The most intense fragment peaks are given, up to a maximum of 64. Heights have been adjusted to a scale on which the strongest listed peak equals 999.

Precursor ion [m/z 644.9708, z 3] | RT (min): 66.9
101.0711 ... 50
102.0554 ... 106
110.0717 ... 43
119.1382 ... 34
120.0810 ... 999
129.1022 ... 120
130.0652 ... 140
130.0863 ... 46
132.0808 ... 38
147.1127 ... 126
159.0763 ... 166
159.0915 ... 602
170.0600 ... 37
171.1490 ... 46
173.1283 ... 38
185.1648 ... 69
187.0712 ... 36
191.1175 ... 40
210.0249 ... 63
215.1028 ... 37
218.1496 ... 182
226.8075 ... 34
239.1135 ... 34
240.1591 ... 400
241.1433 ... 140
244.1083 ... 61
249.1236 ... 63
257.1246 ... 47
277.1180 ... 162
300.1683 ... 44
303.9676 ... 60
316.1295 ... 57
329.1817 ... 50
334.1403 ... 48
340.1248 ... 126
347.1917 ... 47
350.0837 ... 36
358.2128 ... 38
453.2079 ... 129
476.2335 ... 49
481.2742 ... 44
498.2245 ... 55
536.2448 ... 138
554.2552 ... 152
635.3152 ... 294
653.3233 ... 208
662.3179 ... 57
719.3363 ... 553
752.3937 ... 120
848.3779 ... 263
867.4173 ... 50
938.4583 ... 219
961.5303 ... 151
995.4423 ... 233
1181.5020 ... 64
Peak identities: Imm-E = 102.0554; Imm-H = 110.0717; Imm-F = 120.0810; y1-H2O = 129.1022; y1-NH3 = 130.0863; y1 = 147.1127; internal N(+0.98)A-CO = 159.0763; Imm-W = 159.0915; internal N(+0.98)A = 187.0712; internal VN(+0.98) = 215.1028; y2 = 218.1496; internal GW = 244.1083; internal FE-CO = 249.1236; internal FE = 277.1180; internal WE = 316.1295; y3-H2O = 329.1817; internal N(+0.98)AF = 334.1403; b3 = 340.1248; y3 = 347.1917; b4 = 453.2079; y4 = 476.2335; y8^2 = 498.2245; b5-H2O = 536.2448; b5 = 554.2552; b6-H2O = 635.3152; b6 = 653.3233; y5 = 662.3179; y6 = 719.3363; b7 = 752.3937; y7 = 848.3779; b8 = 867.4173; b9 = 938.4583; y8 = 995.4423; y10 = 1181.5020
Sequence: SDHLTVVN(+0.98)AFEGWEEAK, probability 99%
Modifications: deamidation on N8
Mass error: +0.2 ppm
Cleavages seen: 14 of 16
Residues whose order the peaks leave open: S1-H3

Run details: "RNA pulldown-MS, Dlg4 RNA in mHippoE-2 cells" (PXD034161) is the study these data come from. The sample comes from Mus musculus. Conditions of this sample: strain: mHippoE-2; material: hippocampal cell line lysate; extract: RNA pulldown, streptavidin-agarose, biotin elution. Protein digestion was performed with trypsin. Acquisition instrument: Q Exactive HF.